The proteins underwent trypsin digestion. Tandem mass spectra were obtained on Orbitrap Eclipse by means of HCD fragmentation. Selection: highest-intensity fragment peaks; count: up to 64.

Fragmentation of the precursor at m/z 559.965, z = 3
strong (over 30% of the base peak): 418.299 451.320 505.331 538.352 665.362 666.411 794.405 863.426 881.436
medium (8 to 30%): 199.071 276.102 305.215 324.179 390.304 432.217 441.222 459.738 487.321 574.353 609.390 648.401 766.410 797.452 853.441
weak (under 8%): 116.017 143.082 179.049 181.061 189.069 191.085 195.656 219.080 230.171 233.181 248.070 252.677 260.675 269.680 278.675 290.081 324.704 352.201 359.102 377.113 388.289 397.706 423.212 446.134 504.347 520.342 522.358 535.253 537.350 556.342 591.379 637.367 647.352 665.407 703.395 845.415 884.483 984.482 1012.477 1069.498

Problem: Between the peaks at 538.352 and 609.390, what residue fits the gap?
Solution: The difference is 71.038, which corresponds to alanine (A), residue mass 71.037.

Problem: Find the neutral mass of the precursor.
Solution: It is 1676.873 Da, since (m/z − 1.00728) × 3 gives that value.

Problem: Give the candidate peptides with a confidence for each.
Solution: [TMTpro]-ISC[Carbamidomethyl]ESMGASK[TMTpro]
Certainty: almost certain
Could also be: none

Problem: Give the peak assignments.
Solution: internal MG = 189.069; internal SM-CO = 191.085; internal SM = 219.080; internal SC[Carbamidomethyl] = 248.070; y2-H2O++ = 260.675; y2++ = 269.680; internal SMG = 276.102; internal C[Carbamidomethyl]E = 290.081; whole tag = 305.215; y4-H2O++ = 324.704; internal SC[Carbamidomethyl]E-H2O = 359.102; internal SC[Carbamidomethyl]E = 377.113; a1 = 390.304; b1 = 418.299; y1 = 451.320; b2-H2O = 487.321; b2 = 505.331; y2-H2O = 520.342; y2 = 538.352; y3-H2O = 591.379; y3 = 609.390; a3 = 637.367; b3-H2O = 647.352; y4-H2O = 648.401; b3 = 665.362; y4 = 666.411; a4 = 766.410; b4 = 794.405; y5 = 797.452; a5 = 853.441; b5-H2O = 863.426; b5 = 881.436; y6 = 884.483; a6 = 984.482; b6 = 1012.477; b7 = 1069.498

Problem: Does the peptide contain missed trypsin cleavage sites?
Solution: No, none.

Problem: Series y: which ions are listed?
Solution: y1, y2, y3, y4, y5 and y6.

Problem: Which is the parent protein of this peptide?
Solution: Twisted gastrulation protein homolog 1 (Twsg1, Q9EP52), residues 182 to 191.